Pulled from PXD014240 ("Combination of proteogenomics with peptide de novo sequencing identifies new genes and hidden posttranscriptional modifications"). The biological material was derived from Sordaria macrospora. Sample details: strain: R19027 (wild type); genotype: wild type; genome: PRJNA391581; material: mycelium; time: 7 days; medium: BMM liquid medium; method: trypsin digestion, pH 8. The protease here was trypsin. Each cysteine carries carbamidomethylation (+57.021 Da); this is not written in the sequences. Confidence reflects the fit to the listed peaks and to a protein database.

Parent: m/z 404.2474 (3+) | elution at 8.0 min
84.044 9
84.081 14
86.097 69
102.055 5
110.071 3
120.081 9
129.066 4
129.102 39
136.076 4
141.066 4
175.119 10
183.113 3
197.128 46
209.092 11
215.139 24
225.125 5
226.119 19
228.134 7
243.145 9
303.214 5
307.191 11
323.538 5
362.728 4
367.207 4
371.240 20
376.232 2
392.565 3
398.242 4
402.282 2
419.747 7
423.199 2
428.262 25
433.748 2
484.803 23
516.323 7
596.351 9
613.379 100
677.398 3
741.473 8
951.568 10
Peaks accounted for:
y1+ 175.119
y2+ 303.214
y3+ 402.282
y4+ 516.323
y5+ 613.379
y5++ 307.191
y6+ 741.473
y6++ 371.240
y7++ 428.262
y8++ 484.803
y8+++ 323.538
y5-NH3+ 596.351
y6-NH3++ 362.728
y7-NH3++ 419.747
y8-NH3+ 951.568
b2-H2O+ 225.125
b6-H2O+ 677.398
a1+ 102.055
a2+ 215.139
p-H2O+++ 398.242
int(LN) 228.134
int(NK) 243.145
immonium E-H2O 84.044
immonium K-NH3 84.081
immonium L/I 86.097
Possible sequences:
#1 ELLNKPNVKR	very strong
Mods: none
Molecular formula: C53H95N17O15
Precursor mass error: +0.8 ppm
Explained intensity: 72%
Bonds covered: 8 of 9
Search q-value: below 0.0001
Protein: non-specific serine/threonine protein kinase (SMACR_05230, A0A8S8ZWP9)
Taxon: Sordaria macrospora
Order taken from the database: E1-L2